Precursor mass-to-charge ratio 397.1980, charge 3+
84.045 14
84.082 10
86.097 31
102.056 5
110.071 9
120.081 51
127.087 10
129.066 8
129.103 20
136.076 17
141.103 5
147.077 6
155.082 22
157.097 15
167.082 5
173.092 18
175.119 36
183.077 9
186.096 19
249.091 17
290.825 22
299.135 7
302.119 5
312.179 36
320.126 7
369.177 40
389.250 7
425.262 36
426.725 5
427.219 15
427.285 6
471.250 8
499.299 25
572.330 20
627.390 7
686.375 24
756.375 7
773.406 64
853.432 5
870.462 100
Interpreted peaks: 86.097 = imm(L/I), 110.071 = imm(H), 120.081 = imm(F), 155.082 = int TA-H2O, 173.092 = int TA, 175.119 = y1, 249.091 = b2, 290.825 = y7(3+), 299.135 = int PSN, 302.119 = b3-H2O, 312.179 = y2, 320.126 = b3, 425.262 = y3, 426.725 = y7-H2O(2+), 427.219 = y7-NH3(2+), 471.250 = y8(2+), 572.330 = y4, 686.375 = y5, 756.375 = y6-NH3, 773.406 = y6, 853.432 = y7-NH3, 870.462 = y7
Putative IDs:
1. M(ox)TAPSNFLHR | almost certain
Modifications: oxidation on M1; Intensity explained: 71%; Source protein: Inactive hydroxysteroid dehydrogenase-like protein 1 (HSDL1, Q3SXM5); Taxon: Homo sapiens; Neutral mass: 1188.572 Da

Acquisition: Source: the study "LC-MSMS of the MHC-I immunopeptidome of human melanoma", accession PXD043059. Source organism: Homo sapiens. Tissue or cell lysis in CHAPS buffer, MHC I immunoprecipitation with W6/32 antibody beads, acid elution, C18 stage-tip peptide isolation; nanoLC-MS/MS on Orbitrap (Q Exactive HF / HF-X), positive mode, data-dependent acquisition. The sample: extract: MHC class I immunoprecipitated peptides. No protease digestion was performed before the peptides were measured.